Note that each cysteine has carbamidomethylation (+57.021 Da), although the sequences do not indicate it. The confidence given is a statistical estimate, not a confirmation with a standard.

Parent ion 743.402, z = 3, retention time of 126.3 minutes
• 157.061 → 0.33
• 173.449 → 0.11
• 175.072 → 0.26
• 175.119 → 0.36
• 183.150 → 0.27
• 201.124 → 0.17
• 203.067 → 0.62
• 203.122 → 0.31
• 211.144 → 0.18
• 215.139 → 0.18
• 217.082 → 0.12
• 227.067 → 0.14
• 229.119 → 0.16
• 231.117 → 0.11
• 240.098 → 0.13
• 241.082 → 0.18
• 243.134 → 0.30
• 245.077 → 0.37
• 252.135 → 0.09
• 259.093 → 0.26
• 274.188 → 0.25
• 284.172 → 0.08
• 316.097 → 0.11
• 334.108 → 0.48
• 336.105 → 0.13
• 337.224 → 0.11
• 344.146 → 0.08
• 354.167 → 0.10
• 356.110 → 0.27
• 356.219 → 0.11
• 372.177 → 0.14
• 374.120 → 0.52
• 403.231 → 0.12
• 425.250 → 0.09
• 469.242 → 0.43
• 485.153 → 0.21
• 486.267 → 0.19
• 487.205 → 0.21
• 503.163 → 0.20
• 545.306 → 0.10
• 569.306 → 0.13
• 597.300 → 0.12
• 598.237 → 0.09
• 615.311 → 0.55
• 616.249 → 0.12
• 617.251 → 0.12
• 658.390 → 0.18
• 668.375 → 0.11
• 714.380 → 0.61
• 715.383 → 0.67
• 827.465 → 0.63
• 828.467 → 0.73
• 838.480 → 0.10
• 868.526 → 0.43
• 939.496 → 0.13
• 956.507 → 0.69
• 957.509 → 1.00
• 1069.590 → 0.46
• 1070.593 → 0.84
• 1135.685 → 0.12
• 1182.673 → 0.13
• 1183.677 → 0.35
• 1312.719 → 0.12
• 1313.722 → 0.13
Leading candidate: ISGEMIMAYPPGIPIIIAGER
Reliability: highly likely
Other contenders: nothing close
Monoisotopic mass: 2227.1745 Da
Intensity explained: 8%
Cleavages seen: 6 of 20
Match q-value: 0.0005
Source protein: arginase (cad, D5RE99)
Residues: 434-454
Neutral mass: 2227.184 Da
Residues whose order the peaks leave open: I1-S2, G3-P10, P11-I13, P14-I15, I17-E20
Ions assigned: 175.119 -> y1, 201.124 -> b2, 545.306 -> y5, 658.390 -> y6, 868.526 -> y8, 1135.685 -> y11

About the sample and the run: The sample was sourced from Fusobacterium nucleatum subsp. nucleatum ATCC 23726. Sample details: strain: ATCC 23726; material: cells; genome: NZ_CP028109.1. Proteolysis was carried out with trypsin. Fragmentation by HCD; spectra measured on Orbitrap Fusion.